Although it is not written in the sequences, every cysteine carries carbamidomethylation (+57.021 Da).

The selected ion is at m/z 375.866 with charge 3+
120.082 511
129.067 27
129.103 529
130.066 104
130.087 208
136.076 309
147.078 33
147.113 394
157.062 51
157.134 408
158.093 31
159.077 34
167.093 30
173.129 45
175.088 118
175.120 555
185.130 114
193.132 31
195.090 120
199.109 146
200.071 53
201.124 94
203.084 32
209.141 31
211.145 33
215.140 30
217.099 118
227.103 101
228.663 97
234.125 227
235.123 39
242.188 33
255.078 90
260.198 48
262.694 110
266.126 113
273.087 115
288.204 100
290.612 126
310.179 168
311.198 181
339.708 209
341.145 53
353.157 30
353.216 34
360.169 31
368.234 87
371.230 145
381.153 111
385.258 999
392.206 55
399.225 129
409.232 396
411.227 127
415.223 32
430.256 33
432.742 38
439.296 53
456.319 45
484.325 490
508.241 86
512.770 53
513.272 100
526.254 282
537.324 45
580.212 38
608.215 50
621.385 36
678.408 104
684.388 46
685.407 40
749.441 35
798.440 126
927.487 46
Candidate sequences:
- NFDAGHVPLR	confident, 99%
Bond coverage: 8 of 9; From protein: Methionine aminopeptidase 2B (MAP2B, Q56Y85); Protein positions: 347-356; Taxon: Arabidopsis thaliana; Measured neutral mass: 1124.576 Da; Residues whose order the peaks leave open: N1-F2
Peaks accounted for:
* 120.082 = F immonium
* 158.093 = y1-17
* 175.120 = y1
* 193.132 = y3^2
* 234.125 = a2
* 266.126 = int AGH
* 288.204 = y2
* 311.198 = y5^2
* 339.708 = y6^2
* 368.234 = y3-17
* 381.153 = int DAGH
* 385.258 = y3
* 432.742 = y8^2
* 484.325 = y4
* 621.385 = y5
* 678.408 = y6
* 749.441 = y7

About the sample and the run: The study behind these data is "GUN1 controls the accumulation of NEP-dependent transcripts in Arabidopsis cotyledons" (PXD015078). Derived from Arabidopsis thaliana. Conditions of this sample: strain: Col-0; genotype: wild type; material: seedlings (cotyledons); treatment: lincomycin; time: 6 days after sowing; extract: soluble protein fraction. Proteins were subjected to digestion with trypsin. The peptides were measured on Q Exactive.